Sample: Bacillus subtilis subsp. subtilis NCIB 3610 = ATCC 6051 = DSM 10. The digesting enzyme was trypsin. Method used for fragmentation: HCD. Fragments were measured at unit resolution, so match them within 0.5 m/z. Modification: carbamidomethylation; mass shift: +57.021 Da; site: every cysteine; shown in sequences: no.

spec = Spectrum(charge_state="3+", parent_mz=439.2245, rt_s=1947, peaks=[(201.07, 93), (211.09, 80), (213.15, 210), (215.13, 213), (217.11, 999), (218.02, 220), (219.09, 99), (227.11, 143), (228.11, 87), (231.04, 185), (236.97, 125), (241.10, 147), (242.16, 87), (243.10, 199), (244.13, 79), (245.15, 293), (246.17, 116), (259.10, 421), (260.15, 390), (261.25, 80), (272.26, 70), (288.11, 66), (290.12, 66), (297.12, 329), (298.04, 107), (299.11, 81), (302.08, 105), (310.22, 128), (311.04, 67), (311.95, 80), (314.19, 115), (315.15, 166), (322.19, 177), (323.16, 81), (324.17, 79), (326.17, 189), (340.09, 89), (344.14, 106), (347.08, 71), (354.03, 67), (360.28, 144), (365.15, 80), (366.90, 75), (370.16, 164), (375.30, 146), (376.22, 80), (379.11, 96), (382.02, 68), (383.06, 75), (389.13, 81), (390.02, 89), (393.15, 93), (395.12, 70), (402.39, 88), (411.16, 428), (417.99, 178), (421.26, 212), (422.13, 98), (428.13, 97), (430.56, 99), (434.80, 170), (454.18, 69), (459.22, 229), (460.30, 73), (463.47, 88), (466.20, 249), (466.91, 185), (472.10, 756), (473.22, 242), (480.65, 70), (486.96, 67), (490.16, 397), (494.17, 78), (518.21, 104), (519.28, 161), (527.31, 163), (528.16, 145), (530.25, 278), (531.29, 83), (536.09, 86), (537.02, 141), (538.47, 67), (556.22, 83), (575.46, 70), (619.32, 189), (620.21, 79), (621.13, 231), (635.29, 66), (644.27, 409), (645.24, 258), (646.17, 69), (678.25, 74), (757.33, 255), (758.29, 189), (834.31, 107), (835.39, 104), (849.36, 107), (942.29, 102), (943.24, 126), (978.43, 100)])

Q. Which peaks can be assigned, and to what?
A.
217.11  a_2
227.11  b_2-H2O
245.15  b_2
322.19  y_2
379.11  y_6 2+
459.22  y_3
460.30  y_3 isotope
472.10  y_8 2+
530.25  y_4
531.29  y_4 isotope
644.27  y_5
757.33  y_6

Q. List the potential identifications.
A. MLEGQLNAHFR (prob. 0.99)

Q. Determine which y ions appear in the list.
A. y2, y3, y4, y5, y6 and y8.

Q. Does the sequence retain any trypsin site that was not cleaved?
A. The peptide contains none.

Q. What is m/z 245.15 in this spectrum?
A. m/z 245.15 is b_2: the first 2 residues (ML), charge 1+.

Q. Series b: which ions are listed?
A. b2.